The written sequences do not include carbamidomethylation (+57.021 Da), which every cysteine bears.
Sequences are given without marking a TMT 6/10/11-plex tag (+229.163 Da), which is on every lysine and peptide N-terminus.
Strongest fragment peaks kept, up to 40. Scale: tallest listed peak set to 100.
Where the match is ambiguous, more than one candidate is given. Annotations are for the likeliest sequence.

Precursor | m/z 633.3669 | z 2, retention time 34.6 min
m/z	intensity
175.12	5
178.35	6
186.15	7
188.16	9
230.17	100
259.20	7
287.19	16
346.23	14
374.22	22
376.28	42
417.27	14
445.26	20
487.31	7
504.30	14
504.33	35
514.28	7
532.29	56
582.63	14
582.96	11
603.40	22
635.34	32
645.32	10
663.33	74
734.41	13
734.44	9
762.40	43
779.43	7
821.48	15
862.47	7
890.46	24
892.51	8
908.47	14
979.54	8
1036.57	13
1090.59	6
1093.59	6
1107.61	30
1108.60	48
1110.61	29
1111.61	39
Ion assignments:
  376.28 y1+
  504.33 y2+
  603.40 y3+
  734.44 y4+
  821.48 y5+
  892.51 y6+
  979.54 y7+
  287.19 b1+
  374.22 b2+
  445.26 b3+
  532.29 b4+
  663.33 b5+
  762.40 b6+
  890.46 b7+
  487.31 y2-NH3+
  514.28 b4-H2O+
  645.32 b5-H2O+
  259.20 a1+
  346.23 a2+
  417.27 a3+
  504.30 a4+
  635.34 a5+
  734.41 a6+
  862.47 a7+
  230.17 cleaved tag
Match: GSASMVQK
ID confidence: near certain
Molecular formula: C48[13C]8H98N12[15N]2O16S; Theoretical neutral mass: 1264.7215 Da; Error: -1.8 ppm; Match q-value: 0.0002

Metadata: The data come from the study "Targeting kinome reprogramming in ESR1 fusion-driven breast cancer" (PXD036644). Species in the dataset: Homo sapiens and Mus musculus. Cryo-pulverized tumors lysed in 8M urea, LysC/trypsin digested, TMT11 labelled, high-pH RP fractionated (96 to 25 fractions); Fe-NTA phosphopeptide enrichment; Easy-nLC 1200 with Orbitrap Fusion Lumos, HCD. Conditions of this sample: material: patient-derived xenograft tumor; clinical group: ER-positive breast cancer; fraction: 05. For digestion, trypsin was used. The spectra were recorded with HCD fragmentation.